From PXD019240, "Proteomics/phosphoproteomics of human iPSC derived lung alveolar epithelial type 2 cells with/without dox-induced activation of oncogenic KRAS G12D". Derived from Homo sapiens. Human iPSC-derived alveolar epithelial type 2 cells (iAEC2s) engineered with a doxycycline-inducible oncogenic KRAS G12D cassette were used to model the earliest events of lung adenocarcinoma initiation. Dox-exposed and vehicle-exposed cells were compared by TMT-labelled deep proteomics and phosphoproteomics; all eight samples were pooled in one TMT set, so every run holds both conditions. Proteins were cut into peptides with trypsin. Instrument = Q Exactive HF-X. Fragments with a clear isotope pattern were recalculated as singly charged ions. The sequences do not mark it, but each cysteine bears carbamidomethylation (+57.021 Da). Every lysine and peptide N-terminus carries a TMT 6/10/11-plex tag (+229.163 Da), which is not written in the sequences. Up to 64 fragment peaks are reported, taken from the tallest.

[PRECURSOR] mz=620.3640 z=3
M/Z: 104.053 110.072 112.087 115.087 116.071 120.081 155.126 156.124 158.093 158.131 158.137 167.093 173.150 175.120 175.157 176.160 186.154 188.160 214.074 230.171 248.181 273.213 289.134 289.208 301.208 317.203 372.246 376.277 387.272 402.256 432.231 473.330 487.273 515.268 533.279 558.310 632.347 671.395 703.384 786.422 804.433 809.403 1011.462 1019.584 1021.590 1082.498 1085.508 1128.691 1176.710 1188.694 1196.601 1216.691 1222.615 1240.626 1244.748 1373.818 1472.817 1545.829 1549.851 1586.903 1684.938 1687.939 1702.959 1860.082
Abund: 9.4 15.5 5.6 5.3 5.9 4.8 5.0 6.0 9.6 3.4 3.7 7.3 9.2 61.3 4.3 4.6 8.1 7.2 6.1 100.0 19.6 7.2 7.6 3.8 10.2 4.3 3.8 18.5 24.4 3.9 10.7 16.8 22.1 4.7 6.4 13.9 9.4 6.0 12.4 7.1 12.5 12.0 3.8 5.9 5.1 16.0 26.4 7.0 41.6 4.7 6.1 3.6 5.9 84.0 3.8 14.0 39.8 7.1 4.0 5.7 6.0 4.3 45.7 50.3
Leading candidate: AAN[Deamidated]AITKNNDLVR - very strong, 99%
Modifications: deamidation on N3
Molecular formula: C74[13C]8H141N21[15N]2O25
Share of listed intensity explained: 34%
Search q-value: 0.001
Protein match: Tropomodulin-3 (TMOD3, Q9NYL9)
Organism: Homo sapiens
Marked peaks: 112.09 = R-NH3 immonium | 158.09 = y1-NH3 | 175.12 = y1 | 230.17 = cleaved tag | 273.21 = a1 | 301.21 = b1 | 372.25 = b2 | 387.27 = y3 | 487.27 = b3 | 558.31 = b4 | 671.40 = b5 | 1188.69 = y8 | 1472.82 = b10